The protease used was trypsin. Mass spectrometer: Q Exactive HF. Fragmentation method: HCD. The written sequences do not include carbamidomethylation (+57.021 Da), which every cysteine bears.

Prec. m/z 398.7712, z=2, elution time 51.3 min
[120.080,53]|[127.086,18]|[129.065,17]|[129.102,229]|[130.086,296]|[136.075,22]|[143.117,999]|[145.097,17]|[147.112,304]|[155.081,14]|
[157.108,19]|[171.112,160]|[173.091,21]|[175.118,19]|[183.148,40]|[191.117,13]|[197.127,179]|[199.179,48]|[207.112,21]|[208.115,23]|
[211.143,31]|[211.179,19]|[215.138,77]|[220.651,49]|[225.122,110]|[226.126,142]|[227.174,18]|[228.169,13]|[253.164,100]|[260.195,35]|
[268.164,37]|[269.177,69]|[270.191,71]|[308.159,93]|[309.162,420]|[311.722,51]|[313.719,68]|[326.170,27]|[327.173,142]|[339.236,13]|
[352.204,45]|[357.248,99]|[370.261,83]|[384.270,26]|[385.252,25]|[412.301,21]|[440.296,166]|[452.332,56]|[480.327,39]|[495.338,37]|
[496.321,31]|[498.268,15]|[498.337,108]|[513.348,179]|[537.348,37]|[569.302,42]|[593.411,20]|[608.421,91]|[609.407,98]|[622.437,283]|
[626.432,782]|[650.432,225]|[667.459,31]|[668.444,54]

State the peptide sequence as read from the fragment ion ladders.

Precursor record: m/z 398.7712 | charge 2+ | neutral mass 795.528 Da.

y-ion series, C-terminus onward, starting at 19.018 (water plus a proton):
y1 147.112: +128.094 = K
y2 260.195: +113.083 = L/I
y3 357.248: +97.053 = P
y4 513.348: +156.100 = R
y5 626.432: +113.084 = L/I
Mass difference, last y ion to MH+: 170.10 = perhaps A + V, or G + L/I (order unknown)

b ladder, starting at 1.007 for a proton, read from the N-terminus:
b2 171.112: +170.105 = perhaps A + V, or G + L/I (order unknown)
b4 440.296: +269.184 = perhaps L/I + R (order unknown)
b5 537.348: +97.052 = P
b6 650.432: +113.084 = L/I
Gap between the last b ion and the whole peptide (MH+, less water): 128.09 = K

From these steps alone: <gap 170.105>LRPLK. Leu and Ile weigh the same, so both are written L.

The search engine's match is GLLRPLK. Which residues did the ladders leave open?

- GL: calculated 170.106, observed 170.105
Whole peptide: calculated 795.533 Da, measured 795.528.

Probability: 99%
Assigned peaks:
143.117	a2
626.432	y5
147.112	y1
130.086	y1-NH3
622.437	a6
129.102	y1-H2O
650.432	b6
513.348	y4
440.296	b4
171.112	b2
357.248	y3
609.407	y5-NH3
370.261	y6++
270.191	internal LR
269.177	b5++
313.719	y5++
220.651	b4++
199.179	internal LL-CO
183.148	internal PL-CO
480.327	internal LLRP
495.338	y4-H2O
537.348	b5
260.195	y2
496.321	y4-NH3
211.143	internal PL
412.301	a4
227.174	internal LL
339.236	y3-H2O